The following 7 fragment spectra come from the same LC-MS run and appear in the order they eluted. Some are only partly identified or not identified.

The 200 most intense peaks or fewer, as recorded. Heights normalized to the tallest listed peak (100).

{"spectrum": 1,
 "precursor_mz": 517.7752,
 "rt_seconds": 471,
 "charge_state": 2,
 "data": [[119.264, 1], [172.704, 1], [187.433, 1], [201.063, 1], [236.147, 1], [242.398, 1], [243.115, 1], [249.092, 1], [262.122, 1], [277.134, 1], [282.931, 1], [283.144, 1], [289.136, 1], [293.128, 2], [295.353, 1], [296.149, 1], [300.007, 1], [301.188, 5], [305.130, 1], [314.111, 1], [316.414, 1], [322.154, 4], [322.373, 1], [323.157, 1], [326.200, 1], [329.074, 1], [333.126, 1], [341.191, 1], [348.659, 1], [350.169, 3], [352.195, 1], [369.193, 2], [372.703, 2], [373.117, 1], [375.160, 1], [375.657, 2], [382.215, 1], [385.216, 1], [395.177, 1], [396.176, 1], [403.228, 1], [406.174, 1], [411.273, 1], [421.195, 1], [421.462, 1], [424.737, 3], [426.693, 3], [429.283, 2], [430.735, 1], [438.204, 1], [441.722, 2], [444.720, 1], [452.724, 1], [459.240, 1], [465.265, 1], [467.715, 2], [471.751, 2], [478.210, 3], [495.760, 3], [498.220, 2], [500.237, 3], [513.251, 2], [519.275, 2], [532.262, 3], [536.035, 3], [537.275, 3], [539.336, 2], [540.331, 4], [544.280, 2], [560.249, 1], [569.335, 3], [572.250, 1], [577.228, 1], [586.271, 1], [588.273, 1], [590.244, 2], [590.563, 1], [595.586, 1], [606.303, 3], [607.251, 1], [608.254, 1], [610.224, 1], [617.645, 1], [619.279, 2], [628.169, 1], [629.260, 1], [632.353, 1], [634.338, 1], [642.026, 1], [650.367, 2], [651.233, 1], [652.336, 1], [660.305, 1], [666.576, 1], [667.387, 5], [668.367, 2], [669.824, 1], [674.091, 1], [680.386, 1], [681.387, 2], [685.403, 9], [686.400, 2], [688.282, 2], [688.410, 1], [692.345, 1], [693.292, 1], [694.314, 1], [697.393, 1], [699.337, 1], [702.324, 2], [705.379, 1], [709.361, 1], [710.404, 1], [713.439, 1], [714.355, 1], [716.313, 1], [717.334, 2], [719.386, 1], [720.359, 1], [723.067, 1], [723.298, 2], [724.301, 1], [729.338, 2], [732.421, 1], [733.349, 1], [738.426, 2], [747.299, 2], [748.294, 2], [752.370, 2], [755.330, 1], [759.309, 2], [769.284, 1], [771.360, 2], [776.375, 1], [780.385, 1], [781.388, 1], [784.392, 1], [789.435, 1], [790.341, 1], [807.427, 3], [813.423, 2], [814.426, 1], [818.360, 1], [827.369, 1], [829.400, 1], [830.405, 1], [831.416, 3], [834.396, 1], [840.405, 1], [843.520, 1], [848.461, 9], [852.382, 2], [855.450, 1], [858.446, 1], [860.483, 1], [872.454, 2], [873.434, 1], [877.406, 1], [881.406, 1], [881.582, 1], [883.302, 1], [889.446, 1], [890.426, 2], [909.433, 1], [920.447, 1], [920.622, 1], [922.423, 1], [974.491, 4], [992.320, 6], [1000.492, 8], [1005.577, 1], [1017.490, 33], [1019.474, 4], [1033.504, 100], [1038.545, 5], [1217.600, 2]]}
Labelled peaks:
m/z 301.19: y3 +PGK
m/z 429.28: y4 +K
m/z 685.40: y6 +QQ
m/z 848.46: y7 +Y
m/z 424.74: y7^2
m/z 478.21: b3 +WYQ
m/z 831.42: b6 +QKP
m/z 444.72: b7^2 +G
m/z 411.27: y4-H2O
m/z 668.37: y6-NH3
m/z 717.33: b5-NH3
m/z 322.15: a2
m/z 323.16: a2 13C
m/z 686.40: y6 13C
Matches:
* WYQQKPGK: 80%
* another sequence or form: 20%

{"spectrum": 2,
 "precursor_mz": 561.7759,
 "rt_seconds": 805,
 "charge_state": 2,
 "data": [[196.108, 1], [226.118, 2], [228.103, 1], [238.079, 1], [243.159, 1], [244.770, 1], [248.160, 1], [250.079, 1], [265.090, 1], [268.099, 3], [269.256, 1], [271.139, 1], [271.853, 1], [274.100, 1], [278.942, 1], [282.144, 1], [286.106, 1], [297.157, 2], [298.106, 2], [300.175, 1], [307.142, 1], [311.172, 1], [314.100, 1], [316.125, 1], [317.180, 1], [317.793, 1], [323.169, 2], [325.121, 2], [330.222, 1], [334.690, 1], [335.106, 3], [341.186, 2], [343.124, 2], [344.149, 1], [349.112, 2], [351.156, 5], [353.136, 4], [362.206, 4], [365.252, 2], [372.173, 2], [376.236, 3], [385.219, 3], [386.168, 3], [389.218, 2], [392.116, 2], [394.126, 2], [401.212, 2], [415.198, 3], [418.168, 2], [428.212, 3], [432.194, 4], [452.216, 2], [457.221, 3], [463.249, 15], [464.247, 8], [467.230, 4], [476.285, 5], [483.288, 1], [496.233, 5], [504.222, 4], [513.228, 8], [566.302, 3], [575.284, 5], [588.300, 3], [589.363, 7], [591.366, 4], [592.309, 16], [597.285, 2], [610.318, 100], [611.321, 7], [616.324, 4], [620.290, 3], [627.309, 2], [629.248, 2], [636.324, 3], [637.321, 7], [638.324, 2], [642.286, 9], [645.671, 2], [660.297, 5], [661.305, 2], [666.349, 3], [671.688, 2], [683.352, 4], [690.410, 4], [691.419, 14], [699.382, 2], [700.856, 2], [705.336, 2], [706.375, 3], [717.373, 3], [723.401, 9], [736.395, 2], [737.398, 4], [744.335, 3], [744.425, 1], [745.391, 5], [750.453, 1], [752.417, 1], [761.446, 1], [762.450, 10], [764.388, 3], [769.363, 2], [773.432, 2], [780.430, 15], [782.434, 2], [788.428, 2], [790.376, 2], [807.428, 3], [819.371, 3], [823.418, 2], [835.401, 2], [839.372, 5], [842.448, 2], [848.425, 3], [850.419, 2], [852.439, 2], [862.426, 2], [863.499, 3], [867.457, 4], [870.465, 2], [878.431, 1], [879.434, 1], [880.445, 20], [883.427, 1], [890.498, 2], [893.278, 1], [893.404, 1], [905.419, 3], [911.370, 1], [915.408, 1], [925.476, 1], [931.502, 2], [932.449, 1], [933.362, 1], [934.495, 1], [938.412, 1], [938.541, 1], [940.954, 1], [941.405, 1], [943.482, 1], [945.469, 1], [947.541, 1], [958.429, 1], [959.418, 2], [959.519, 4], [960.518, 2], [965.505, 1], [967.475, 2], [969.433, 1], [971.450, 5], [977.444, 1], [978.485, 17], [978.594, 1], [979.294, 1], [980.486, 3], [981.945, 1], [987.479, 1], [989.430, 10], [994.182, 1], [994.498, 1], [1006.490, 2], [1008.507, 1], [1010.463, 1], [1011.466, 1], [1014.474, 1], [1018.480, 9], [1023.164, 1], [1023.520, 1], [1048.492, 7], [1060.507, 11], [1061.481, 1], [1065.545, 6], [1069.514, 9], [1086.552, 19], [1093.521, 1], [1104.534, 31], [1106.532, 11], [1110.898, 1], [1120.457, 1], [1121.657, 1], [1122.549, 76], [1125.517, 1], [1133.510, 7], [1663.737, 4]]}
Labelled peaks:
m/z 248.16: y2 +TK
m/z 362.21: y3 +N
m/z 463.25: y4 +T
m/z 610.32: y5 +F
m/z 723.40: y6 +I
m/z 780.43: y7 +G
m/z 867.46: y8 +S
m/z 978.49: y9 +E(-h2o)
m/z 343.12: b4
m/z 513.23: b6 +GI
m/z 660.30: b7 +F
m/z 592.31: y5-H2O
m/z 706.38: y6-NH3
m/z 850.42: y8-NH3
m/z 1048.49: y10-NH3
m/z 238.08: b3-H2O
m/z 642.29: b7-H2O
m/z 958.43: b10-H2O
m/z 959.42: b10-NH3
m/z 611.32: y5 13C
m/z 661.31: b7 13C
Matches:
* GSE(-h2o)SGIFTNTK: 65%
* GS(-h2o)ESGIFTNTK: 25%
Organism: Homo sapiens

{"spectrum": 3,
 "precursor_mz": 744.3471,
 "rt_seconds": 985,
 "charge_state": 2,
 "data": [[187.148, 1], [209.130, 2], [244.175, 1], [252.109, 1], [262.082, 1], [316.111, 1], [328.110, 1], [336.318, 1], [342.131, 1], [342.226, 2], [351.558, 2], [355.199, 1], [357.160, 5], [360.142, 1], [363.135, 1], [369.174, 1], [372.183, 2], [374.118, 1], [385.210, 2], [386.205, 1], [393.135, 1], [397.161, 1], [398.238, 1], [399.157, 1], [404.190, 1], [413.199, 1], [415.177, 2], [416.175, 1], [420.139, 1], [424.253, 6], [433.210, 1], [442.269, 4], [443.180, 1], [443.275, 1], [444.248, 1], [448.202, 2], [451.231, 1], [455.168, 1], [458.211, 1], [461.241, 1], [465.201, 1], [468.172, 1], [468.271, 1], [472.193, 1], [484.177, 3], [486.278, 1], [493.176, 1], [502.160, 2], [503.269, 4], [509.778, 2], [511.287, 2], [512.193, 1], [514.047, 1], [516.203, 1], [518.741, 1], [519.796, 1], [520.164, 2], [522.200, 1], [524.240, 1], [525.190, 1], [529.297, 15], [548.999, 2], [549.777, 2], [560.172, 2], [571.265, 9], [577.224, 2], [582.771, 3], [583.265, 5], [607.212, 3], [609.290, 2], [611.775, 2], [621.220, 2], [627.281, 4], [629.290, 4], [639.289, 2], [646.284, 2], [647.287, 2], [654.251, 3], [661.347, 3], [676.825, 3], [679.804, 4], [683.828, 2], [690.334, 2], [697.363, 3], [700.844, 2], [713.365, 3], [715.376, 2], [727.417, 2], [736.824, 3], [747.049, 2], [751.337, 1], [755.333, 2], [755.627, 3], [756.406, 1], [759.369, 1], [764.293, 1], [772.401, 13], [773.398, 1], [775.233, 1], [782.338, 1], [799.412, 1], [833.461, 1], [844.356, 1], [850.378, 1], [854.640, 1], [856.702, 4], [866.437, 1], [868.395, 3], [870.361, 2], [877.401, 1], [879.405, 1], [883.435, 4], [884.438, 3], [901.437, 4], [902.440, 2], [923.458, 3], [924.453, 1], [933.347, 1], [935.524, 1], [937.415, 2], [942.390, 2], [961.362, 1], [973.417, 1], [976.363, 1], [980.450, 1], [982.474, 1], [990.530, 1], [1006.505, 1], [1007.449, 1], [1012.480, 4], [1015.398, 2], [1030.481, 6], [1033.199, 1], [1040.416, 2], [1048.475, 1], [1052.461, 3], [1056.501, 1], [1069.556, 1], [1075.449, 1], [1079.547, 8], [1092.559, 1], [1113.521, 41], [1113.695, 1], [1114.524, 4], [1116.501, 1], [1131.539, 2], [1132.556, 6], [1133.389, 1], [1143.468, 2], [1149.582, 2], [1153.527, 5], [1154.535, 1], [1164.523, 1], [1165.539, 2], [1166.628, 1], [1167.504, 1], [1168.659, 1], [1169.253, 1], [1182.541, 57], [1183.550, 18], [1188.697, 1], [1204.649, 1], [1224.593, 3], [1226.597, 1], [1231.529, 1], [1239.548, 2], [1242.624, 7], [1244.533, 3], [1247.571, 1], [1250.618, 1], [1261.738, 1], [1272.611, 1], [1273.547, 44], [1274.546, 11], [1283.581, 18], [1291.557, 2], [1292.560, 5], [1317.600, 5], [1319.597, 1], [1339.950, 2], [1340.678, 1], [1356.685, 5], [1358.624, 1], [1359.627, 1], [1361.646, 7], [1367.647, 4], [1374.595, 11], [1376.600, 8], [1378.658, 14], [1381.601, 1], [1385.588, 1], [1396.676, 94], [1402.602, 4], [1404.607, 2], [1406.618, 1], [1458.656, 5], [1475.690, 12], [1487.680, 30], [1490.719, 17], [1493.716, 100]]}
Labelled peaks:
m/z 442.27: y4
m/z 529.30: y5 +S
m/z 715.38: y6 +W
m/z 772.40: y7 +G
m/z 901.44: y8 +E
m/z 451.23: y8^2
m/z 1030.48: y9 +E
m/z 1113.52: y10 +T(-h2o)
m/z 1273.55: y11 +C(cam)
m/z 1374.60: y12 +T
m/z 458.21: b4
m/z 1143.47: b10
m/z 1244.53: b11 +T
m/z 424.25: y4-H2O
m/z 511.29: y5-H2O
m/z 697.36: y6-H2O
m/z 883.44: y8-H2O
m/z 1012.48: y9-H2O
m/z 357.16: b3-H2O
m/z 1487.68: precursor
m/z 316.11: int. EEG
m/z 342.13: int. T(-h2o)EE
m/z 502.16: int. C(cam)T(-h2o)EE
m/z 443.28: y4 13C
m/z 773.40: y7 13C
m/z 884.44: y8-H2O 13C
m/z 902.44: y8 13C
m/z 1114.52: y10 13C
m/z 1274.55: y11 13C
Matches:
* ITC(cam)T(-h2o)EEGWSPTPK: 85%
* IT(-h2o)C(cam)TEEGWSPTPK: 5%
PTMs: carbamidomethylation on C3 and dehydration on T4 | Formula: C65H98N16O22S | Share of listed intensity explained: 27% | Residues whose order the peaks leave open: P12-K13

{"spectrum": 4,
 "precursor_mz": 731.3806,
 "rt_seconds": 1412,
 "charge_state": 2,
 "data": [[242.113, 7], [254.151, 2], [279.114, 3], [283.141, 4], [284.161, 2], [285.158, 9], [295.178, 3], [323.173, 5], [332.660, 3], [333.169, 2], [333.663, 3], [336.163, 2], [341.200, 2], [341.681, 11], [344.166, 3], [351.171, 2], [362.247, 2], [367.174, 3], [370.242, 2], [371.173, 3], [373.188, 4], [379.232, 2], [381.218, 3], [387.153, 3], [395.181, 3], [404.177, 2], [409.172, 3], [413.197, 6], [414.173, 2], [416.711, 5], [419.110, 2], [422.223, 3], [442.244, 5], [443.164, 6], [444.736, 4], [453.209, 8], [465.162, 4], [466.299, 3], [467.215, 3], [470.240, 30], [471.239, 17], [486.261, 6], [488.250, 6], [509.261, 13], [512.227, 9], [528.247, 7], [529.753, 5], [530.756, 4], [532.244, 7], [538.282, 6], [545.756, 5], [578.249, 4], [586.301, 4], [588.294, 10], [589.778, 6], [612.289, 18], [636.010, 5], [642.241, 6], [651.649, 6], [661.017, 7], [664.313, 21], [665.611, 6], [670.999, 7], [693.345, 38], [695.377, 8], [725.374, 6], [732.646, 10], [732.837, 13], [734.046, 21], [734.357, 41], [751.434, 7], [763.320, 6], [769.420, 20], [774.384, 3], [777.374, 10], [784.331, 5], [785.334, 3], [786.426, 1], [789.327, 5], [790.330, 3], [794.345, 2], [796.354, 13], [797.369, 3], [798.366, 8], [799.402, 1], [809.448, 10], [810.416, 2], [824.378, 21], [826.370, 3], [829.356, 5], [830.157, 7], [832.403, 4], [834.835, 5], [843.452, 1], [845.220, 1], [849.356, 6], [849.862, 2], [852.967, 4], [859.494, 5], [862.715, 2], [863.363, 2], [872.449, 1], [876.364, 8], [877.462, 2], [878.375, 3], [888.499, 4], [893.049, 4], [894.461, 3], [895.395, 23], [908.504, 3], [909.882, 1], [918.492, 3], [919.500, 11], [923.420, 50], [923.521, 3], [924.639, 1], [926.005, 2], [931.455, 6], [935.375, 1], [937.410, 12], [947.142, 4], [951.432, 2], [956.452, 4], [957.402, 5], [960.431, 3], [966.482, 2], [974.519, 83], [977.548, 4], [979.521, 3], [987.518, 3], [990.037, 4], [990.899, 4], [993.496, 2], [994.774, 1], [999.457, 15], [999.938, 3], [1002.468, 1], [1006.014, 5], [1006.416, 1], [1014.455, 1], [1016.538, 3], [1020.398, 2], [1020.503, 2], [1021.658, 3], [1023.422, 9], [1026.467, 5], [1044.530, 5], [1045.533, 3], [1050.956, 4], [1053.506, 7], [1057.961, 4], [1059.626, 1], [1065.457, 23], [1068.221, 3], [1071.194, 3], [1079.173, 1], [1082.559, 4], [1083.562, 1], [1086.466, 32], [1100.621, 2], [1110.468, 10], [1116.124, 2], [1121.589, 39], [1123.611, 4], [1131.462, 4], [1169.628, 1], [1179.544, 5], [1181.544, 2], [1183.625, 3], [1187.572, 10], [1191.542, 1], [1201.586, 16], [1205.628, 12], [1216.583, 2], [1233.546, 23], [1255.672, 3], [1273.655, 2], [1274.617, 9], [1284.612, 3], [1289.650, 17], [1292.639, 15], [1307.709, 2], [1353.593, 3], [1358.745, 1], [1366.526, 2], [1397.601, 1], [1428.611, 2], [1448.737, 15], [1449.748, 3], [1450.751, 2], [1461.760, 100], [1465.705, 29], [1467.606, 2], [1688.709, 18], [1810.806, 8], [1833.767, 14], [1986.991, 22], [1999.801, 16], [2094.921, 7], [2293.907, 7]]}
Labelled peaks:
m/z 422.22: y4
m/z 509.26: y5 +S
m/z 693.35: y7 +PS
m/z 877.46: y9 +LA
m/z 974.52: y10 +P
m/z 1121.59: y11 +F
m/z 1307.71: y13 +SV
m/z 242.11: b3 +GPS
m/z 488.25: b5 +VF
m/z 769.42: b8 +PLA
m/z 1255.67: b13
m/z 1289.65: y13-H2O
m/z 323.17: b4-H2O
m/z 470.24: b5-H2O
m/z 1461.76: precursor
m/z 284.16: int. PSV
m/z 471.24: b5-H2O 13C
Matches:
* GPSVFPLAPSSKSTS: 70%
* another sequence or form: 30%

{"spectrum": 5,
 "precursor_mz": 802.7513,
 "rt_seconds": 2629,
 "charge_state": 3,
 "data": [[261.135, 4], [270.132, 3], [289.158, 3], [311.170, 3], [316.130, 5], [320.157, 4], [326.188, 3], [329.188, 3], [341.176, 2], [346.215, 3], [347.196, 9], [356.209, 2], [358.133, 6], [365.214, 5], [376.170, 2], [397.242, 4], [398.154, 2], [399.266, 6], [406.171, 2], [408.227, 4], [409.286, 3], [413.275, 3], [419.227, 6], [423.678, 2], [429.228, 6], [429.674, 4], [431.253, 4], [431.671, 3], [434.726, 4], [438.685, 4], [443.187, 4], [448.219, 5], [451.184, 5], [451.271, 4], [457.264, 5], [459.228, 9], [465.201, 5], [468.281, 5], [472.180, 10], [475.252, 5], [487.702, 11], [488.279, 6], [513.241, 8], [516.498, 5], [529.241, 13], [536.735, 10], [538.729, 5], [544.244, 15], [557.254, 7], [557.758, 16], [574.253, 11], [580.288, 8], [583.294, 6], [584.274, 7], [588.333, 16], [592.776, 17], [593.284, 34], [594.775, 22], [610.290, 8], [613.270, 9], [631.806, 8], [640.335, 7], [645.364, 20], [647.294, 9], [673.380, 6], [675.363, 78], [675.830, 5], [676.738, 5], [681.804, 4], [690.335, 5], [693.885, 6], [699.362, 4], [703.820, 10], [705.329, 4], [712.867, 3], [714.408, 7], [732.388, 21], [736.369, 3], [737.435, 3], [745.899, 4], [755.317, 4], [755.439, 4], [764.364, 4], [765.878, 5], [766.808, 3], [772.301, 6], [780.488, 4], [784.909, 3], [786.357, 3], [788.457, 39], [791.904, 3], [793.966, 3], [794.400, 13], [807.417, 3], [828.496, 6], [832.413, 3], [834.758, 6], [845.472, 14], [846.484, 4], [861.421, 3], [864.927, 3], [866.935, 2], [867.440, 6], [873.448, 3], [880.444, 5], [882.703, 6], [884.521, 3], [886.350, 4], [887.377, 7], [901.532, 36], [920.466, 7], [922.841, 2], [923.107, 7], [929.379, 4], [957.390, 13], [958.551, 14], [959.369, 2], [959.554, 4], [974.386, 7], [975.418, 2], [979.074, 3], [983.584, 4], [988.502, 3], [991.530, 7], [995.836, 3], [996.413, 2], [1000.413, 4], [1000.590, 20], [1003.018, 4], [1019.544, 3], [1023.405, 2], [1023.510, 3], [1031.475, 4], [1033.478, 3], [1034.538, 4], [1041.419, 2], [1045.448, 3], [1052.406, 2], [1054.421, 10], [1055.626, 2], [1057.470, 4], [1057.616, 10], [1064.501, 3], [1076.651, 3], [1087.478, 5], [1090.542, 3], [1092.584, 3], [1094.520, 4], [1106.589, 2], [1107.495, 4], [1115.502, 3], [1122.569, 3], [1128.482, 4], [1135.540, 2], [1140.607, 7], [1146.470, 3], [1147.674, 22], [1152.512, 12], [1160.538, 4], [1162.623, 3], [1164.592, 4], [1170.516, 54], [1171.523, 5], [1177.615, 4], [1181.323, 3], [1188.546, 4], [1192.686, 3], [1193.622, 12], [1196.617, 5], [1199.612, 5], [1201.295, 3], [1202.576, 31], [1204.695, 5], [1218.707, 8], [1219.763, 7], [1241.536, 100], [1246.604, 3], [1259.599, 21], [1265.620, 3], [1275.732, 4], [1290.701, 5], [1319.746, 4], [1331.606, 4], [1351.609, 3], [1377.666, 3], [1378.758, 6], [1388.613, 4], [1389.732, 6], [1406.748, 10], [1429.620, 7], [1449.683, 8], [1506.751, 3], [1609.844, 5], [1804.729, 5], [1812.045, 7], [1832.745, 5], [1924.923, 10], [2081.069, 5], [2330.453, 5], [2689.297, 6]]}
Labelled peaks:
m/z 347.20: y3 +EAK
m/z 475.25: y4 +Q
m/z 588.33: y5 +L
m/z 675.36: y6 +S
m/z 788.46: y7 +I
m/z 901.53: y8 +L
m/z 451.27: y8^2
m/z 1000.59: y9 +V
m/z 1147.67: y10 +F
m/z 1218.71: y11 +A
m/z 1319.75: y12 +T
m/z 472.18: b4
m/z 974.39: b8
m/z 487.70: b8^2
m/z 1087.48: b9 +L
m/z 544.24: b9^2
m/z 1188.55: b10 +T
m/z 594.78: b10^2
m/z 703.82: b12^2 +AF
m/z 884.52: y8-NH3
m/z 983.58: y9-NH3
m/z 886.35: b7-NH3
m/z 443.19: b7-H2O^2
m/z 957.39: b8-NH3
m/z 1170.52: b10-H2O
m/z 1241.54: b11-H2O
m/z 1388.61: b12-H2O
m/z 1160.54: a10
m/z 320.16: int. TAF
m/z 358.13: int. NNE
m/z 413.28: int. VLIS
m/z 419.23: int. TAFV
m/z 1171.52: b10-H2O 13C
Matches:
* NNNEKDM(cam)ALTAFVLISLQEAK: 25%
* NNNEK(cam)DMALTAFVLISLQEAK: 25%
* NNNEKD(cam)MALTAFVLISLQEAK: 10%
* (cam)-NNNEKDMALTAFVLISLQEAK: 10%
* another sequence or form: 30%

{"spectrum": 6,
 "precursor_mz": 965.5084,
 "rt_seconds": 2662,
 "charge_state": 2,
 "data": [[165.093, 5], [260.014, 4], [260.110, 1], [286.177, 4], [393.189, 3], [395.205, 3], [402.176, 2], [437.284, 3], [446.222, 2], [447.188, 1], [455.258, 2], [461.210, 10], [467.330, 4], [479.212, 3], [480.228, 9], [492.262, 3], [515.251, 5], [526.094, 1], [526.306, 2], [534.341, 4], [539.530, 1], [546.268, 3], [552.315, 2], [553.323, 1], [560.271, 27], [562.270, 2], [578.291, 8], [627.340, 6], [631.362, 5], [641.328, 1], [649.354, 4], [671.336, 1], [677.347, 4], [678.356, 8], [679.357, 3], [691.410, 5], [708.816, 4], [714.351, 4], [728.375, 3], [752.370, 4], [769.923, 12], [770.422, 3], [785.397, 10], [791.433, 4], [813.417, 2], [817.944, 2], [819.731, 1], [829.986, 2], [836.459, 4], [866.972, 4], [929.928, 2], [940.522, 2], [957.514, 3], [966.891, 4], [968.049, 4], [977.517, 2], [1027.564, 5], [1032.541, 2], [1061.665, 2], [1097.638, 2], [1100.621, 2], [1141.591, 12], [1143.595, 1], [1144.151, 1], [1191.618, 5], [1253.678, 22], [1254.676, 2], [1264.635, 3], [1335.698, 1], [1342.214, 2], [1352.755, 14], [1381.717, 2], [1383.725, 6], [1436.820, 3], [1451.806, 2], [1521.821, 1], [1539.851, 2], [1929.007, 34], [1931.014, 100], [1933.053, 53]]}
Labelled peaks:
m/z 526.31: y4
m/z 785.40: y6 +C(cam)V
m/z 1253.68: y10
m/z 627.34: y10^2
m/z 1352.76: y11 +V
m/z 1451.81: y12 +V
m/z 769.92: y13^2 +S
m/z 479.21: b4
m/z 578.29: b5 +V
m/z 677.35: b6 +V
m/z 1032.54: b9 +LNQ
m/z 395.21: y3-H2O
m/z 1335.70: y11-NH3
m/z 1521.82: y13-NH3
m/z 817.94: y14-NH3^2
m/z 461.21: b4-H2O
m/z 560.27: b5-H2O
m/z 649.35: a6
m/z 286.18: int. SVV
m/z 770.42: y13^2 13C
m/z 1254.68: y10 13C
Matches:
* DYLSVVLNQLC(cam)VLHEK: 90%
PTMs: carbamidomethylation on C11 | Formula: C86H140N22O26S | Share of listed intensity explained: 29% | Organism: Homo sapiens | Residues whose order the peaks leave open: D1-L3, L7-Q9, C11-V12, L13-K16

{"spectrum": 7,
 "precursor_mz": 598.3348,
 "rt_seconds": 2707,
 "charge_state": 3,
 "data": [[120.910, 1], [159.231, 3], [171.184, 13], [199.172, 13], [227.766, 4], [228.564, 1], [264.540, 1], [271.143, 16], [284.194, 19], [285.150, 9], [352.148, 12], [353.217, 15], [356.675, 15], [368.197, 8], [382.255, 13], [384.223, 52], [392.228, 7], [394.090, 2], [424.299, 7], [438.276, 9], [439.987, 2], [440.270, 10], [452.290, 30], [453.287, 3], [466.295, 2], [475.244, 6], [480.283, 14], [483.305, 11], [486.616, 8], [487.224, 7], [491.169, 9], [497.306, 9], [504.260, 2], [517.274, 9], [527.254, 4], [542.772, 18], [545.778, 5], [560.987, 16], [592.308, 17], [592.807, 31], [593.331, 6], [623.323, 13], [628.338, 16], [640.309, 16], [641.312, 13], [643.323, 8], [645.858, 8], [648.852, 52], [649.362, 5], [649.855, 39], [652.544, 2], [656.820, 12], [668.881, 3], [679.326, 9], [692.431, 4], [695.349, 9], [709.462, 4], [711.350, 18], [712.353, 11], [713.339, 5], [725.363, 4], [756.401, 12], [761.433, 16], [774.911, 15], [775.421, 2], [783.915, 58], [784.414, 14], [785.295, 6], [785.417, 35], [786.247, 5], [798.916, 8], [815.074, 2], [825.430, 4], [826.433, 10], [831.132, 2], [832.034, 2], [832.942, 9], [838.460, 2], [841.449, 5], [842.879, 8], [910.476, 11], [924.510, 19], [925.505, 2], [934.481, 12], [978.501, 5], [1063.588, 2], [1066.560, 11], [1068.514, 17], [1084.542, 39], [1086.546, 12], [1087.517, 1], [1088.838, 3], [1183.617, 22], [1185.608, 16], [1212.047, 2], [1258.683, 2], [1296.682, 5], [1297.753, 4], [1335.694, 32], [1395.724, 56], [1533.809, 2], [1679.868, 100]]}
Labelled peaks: none
Matches: unassigned

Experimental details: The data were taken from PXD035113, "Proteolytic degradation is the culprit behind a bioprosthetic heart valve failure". Sample organism: Homo sapiens. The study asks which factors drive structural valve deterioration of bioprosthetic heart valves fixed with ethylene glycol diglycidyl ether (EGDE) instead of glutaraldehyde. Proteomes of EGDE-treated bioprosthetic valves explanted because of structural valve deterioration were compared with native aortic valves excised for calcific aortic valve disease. Enzyme used for proteolysis: trypsin. The instrument used was maXis.